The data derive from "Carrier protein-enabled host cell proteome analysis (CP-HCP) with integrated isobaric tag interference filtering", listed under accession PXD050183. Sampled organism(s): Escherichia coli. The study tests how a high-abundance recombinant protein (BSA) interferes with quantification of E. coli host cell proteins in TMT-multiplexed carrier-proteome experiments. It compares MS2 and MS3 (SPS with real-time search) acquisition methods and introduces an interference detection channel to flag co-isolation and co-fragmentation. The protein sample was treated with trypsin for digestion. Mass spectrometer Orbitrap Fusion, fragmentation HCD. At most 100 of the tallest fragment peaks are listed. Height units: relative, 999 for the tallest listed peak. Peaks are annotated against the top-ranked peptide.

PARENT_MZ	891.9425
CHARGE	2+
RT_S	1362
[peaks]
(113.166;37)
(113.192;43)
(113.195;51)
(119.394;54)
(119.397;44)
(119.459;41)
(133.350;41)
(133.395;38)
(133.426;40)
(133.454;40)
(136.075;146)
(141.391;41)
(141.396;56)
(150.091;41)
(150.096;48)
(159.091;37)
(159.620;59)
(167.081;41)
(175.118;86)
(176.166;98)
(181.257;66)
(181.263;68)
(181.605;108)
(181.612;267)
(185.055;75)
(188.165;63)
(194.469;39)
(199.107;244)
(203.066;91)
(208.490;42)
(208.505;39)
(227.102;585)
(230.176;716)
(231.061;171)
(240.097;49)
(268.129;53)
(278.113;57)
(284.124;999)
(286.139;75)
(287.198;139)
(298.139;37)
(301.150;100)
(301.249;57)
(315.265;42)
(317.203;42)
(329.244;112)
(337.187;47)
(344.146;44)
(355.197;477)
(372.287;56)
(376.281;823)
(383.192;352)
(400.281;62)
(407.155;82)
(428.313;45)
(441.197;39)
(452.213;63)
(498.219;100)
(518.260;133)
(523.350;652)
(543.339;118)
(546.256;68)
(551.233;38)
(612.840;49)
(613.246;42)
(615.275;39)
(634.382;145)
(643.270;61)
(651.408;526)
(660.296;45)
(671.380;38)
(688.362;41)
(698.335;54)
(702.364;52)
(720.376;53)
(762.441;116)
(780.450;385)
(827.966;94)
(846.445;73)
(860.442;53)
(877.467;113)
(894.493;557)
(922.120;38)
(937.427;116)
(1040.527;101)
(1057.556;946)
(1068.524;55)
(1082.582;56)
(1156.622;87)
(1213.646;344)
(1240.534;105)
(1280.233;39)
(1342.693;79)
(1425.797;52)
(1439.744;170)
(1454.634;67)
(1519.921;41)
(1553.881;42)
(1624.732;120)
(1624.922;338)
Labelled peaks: 376.281 y1 +K(tmt); 523.350 y2 +F; 651.408 y3 +Q; 780.450 y4 +E; 894.493 y5 +N; 1057.556 y6 +Y; 1156.622 y7 +V; 1213.646 y8 +G; 1342.693 y9 +E; 1439.744 y10 +P; 720.376 y10^2+; 231.061 b2 +DD; 344.146 b3 +L; 441.197 b4 +P; 634.382 y3-NH3; 762.441 y4-H2O; 877.467 y5-NH3; 1040.527 y6-NH3; 203.066 a2; 199.107 int(PE-CO); 227.102 int(PE); 268.129 int(EGV-H2O); 278.113 int(YN); 284.124 int(PEG); 286.139 int(EGV); 383.192 int(PEGV); 407.155 int(YNE); 546.256 int(PEGVY); 136.075 imm Y
Match: DDLPEGVYNEQFK(tmt)
Est. probability: 99%
Alternatives: n/a
PTMs: a TMT 6/10/11-plex tag on K13 | Theoretical neutral mass: 1781.8675 Da | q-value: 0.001 | Protein: Lysine--tRNA ligase (lysS, Q8XD57) | Location: 102-114 | Measured neutral mass: 1781.870 Da | Residues the ladder does not order: none